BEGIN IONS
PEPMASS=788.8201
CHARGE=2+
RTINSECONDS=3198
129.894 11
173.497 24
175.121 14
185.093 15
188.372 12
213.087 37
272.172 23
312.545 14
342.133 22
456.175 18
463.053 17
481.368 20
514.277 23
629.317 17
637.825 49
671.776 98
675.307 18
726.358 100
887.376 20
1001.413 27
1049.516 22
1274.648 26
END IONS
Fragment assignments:
y1 +R 175.121
y2 +P 272.172
y4 +QN 514.277
y6 +PD 726.358
y7 +C[Carboxymethyl] 887.376
y8 +N 1001.413
y11^2 +PDE 671.776
int. PD-CO 185.093
int. PD 213.087
int. PDE 342.133
int. PDEN 456.175
Peptide: YAPDENC[Carboxymethyl]PDQNPR
Certainty: secure, 99%
Modifications: carboxymethylation on C7 | Elemental formula: C64H93N19O26S | Theoretical neutral mass: 1575.6260 Da | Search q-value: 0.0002 | From protein: Cell surface hyaluronidase CEMIP2 (CEMIP2, Q9UHN6) | Taxon: Homo sapiens | Measured neutral mass: 1575.626 Da | Order not fixed by the main ion series: Y1-A2, P3-E5, P8-D9, Q10-N11

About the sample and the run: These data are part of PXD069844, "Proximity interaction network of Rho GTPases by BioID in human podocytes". The origin of the sample is Homo sapiens. Conditions of this sample: material: immortalized podocytes, streptavidin pulldown; treatment: BioID bait Rac1; genotype: wild type. Proteins were digested with trypsin. Instrument of acquisition: Orbitrap Fusion.